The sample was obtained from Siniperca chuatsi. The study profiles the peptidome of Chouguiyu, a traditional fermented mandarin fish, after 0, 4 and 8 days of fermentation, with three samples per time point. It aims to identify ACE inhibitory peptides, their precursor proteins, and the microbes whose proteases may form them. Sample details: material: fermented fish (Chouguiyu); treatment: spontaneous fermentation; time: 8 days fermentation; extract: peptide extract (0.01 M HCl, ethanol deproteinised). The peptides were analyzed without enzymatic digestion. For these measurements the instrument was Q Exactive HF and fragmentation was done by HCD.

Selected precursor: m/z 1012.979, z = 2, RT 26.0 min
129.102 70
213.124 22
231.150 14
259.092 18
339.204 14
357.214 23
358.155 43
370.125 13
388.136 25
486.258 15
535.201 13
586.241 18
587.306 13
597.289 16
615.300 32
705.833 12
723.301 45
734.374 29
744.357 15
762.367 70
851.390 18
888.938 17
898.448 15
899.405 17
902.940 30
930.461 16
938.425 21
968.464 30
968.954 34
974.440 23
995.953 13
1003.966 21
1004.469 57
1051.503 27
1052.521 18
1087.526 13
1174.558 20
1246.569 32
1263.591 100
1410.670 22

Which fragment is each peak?
y3 358.155
y5 586.241
y6 723.301
y7 851.390
y8 938.425
y9 1051.503
y11 1263.591
y12 1410.670
y12^2+ 705.833
y15^2+ 899.405
b3 357.214
b4 486.258
b5 615.300
b6 762.367
b8 974.440
b9 1087.526
b10 1174.558
b15^2+ 902.940
b16^2+ 968.464
y11-17 1246.569
b3-18 339.204
b5-18 597.289
b6-18 744.357
a5 587.306
a6 734.374
precursor-18^2+ 1003.966
precursor-17^2+ 1004.469
int. EE 259.092
int. EEE-18 370.125
int. EEE 388.136
int. EEEF 535.201

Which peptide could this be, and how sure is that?
KVEEEFPDLSKHNNHMA (confidence 99%)

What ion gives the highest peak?
The ion y11 gives the peak at m/z 1263.591; it corresponds to the last 11 residues (PDLSKHNNHMA), charge 1+.